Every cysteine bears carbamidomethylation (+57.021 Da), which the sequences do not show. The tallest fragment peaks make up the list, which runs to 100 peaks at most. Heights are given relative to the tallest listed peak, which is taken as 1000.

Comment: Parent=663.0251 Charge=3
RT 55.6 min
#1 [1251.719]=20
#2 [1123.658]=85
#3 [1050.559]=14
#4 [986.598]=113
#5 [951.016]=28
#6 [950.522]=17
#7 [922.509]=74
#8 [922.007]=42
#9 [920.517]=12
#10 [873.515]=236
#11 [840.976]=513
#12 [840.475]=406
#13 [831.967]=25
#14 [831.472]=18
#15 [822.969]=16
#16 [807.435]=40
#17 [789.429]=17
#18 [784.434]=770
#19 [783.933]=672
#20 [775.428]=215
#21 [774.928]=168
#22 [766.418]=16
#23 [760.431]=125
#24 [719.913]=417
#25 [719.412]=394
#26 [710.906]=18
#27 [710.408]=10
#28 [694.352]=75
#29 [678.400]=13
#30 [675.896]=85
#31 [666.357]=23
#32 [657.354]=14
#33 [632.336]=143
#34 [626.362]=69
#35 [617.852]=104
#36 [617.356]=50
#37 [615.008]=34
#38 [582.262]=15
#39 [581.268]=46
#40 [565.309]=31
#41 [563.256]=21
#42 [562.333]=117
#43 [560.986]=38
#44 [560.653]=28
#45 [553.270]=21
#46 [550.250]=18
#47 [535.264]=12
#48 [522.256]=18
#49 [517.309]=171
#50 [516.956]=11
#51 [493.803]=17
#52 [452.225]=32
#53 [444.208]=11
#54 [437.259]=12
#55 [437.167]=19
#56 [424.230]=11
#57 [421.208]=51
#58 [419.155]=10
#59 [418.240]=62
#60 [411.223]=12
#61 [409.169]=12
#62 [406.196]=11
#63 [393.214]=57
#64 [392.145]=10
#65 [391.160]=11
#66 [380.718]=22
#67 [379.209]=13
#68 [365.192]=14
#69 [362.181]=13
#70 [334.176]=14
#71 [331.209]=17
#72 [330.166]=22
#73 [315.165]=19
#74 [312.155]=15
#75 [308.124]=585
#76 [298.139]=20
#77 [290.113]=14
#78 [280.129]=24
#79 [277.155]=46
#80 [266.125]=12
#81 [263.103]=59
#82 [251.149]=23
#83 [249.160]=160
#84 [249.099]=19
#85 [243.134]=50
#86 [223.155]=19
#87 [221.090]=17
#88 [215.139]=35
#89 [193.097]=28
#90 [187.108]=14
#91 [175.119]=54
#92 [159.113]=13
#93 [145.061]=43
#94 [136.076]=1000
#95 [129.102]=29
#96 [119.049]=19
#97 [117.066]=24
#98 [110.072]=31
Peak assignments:
ion	m/z
immonium H	110.07
a2	117.07
immonium Y	136.08
b2	145.06
int. SV-CO	159.11
y1	175.12
int. SV	187.11
int. GY-CO	193.10
int. IE-CO	215.14
int. GY	221.09
int. HI-CO	223.16
int. IE	243.13
int. YI-CO	249.16
int. HI	251.15
int. QH	266.13
int. YI	277.16
a3	280.13
b3-H2O	290.11
b3	308.12
int. IES-H2O	312.16
int. SVQ	315.17
int. IES	330.17
y3	331.21
int. GYI	334.18
int. VQH	365.19
int. QHI	379.21
y7^2+	380.72
a4	393.21
int. YIE	406.20
y4	418.24
b4	421.21
y8^2+	437.26
int. ESVQ	444.21
int. SVQH	452.23
y9^2+	493.80
y5	517.31
a5	522.26
b5	550.25
y15^3+	560.65
y15^3+ isotope	560.99
y10^2+	562.33
y16^3+	615.01
y11-H2O^2+	617.36
y11-NH3^2+	617.85
y11^2+	626.36
y6	632.34
p-NH3^3+	657.35
y12^2+	675.90
y13-H2O^2+	710.41
y13^2+	719.41
y13^2+ isotope	719.91
y7	760.43
y14-H2O^2+	774.93
y14-H2O^2+ isotope	775.43
y14^2+	783.93
y14^2+ isotope	784.43
y15-H2O^2+	831.47
y15-NH3^2+	831.97
y15^2+	840.48
y15^2+ isotope	840.98
y8	873.52
y16^2+	922.01
y16^2+ isotope	922.51
y17^2+	950.52
y17^2+ isotope	951.02
y9	986.60
y10	1123.66
y11	1251.72
Interpretation: SGYIESVQHILKDVSGVR
Confidence: 99%
Elemental formula: C87H143N25O28 | Calculated mass: 1986.0534 Da | Precursor error: +0.0 ppm | Bonds covered: 16 of 17 | Protein match: Mitochondrial genome maintenance exonuclease 1 (MGME1, Q9BQP7) | Position in protein: 203-220

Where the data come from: The sample was prepared from Homo sapiens. Proteins were subjected to digestion with trypsin. The data were collected using HCD fragmentation.